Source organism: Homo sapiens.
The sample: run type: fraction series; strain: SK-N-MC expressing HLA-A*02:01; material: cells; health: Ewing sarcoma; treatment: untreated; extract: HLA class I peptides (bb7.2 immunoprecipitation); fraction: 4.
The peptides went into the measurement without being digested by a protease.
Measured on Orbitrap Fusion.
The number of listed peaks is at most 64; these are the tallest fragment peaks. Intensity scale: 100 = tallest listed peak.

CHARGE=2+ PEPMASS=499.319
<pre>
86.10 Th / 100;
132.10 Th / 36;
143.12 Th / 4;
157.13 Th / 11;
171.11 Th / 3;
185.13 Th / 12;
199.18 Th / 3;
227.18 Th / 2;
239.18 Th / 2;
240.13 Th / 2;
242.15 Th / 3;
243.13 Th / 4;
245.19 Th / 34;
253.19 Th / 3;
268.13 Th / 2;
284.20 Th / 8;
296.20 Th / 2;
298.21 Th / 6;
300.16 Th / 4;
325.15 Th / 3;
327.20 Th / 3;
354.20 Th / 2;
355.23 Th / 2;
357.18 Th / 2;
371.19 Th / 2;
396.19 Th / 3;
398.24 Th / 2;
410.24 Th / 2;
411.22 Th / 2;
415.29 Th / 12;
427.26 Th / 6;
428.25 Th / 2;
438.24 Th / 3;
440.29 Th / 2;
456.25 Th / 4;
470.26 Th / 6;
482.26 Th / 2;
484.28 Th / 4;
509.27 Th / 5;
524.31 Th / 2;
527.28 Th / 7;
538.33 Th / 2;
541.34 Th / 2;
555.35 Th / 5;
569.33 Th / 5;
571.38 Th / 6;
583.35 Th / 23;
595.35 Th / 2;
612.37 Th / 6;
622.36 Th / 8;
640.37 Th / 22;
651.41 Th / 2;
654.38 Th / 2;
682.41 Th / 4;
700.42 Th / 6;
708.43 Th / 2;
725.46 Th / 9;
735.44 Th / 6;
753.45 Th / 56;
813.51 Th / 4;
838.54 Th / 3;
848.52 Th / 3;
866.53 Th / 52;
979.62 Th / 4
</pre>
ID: ALIEGVGILL, almost certain
Theoretical neutral mass: 996.6219 Da | From protein: Mitochondrial import inner membrane translocase subunit Tim17-B (TIMM17B, O60830) | Organism: Homo sapiens | Measured neutral mass: 996.623 Da
Fragment annotation:
Imm-L/I: 86.10
y1: 132.10
internal GI-CO: 143.12
a2: 157.13
internal GI: 171.11
b2: 185.13
y2-H2O: 227.18
internal IE: 243.13
y2: 245.19
internal GIL: 284.20
b3: 298.21
internal IEG: 300.16
internal GVGI: 327.20
y4: 415.29
b4: 427.26
b5: 484.28
a6: 555.35
y6: 571.38
b6: 583.35
a7: 612.37
b7-H2O: 622.36
b7: 640.37
y7-H2O: 682.41
y7: 700.42
a8: 725.46
b8-H2O: 735.44
b8: 753.45
y8: 813.51
a9: 838.54
b9-H2O: 848.52
b9: 866.53